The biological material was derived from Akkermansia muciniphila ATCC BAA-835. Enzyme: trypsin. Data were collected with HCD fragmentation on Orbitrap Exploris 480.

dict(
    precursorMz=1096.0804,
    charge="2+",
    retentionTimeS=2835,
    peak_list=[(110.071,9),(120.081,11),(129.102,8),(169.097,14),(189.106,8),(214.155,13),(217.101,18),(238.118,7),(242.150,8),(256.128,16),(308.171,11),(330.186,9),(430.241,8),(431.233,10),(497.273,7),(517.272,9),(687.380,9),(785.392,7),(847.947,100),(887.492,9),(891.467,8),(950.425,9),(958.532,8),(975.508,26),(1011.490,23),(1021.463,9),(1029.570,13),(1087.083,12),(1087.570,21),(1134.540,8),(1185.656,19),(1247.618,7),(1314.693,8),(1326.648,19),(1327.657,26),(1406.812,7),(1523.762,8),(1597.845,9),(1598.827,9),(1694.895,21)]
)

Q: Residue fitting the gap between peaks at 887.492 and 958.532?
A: The residue matching the gap of 71.040 is alanine (A), residue mass 71.037.

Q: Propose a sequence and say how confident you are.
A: QLPASPPWEGVAASLGLSPSAR (confident, 99%)

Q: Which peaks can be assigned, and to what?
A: [(169.097, "int(PA)"), (214.155, "a2"), (238.118, "int(PAS-18)"), (242.150, "b2"), (256.128, "int(PAS)"), (430.241, "y4"), (497.273, "b5"), (517.272, "y5"), (687.380, "y7"), (847.947, "y17^2"), (887.492, "y9"), (891.467, "y18^2"), (958.532, "y10"), (975.508, "y20^2"), (1029.570, "y11"), (1087.083, "precursor-18^2"), (1087.570, "precursor-17^2"), (1185.656, "y13"), (1314.693, "y14"), (1597.845, "y16"), (1694.895, "y17")]

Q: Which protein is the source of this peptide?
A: Ribosomal RNA small subunit methyltransferase A (rsmA, B2UR67), residues 232 to 253.

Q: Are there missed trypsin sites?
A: Missed sites: 0.

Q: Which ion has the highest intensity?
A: The ion at m/z 847.947 is y17^2, corresponding to the last 17 residues (PPWEGVAASLGLSPSAR), charge 2+.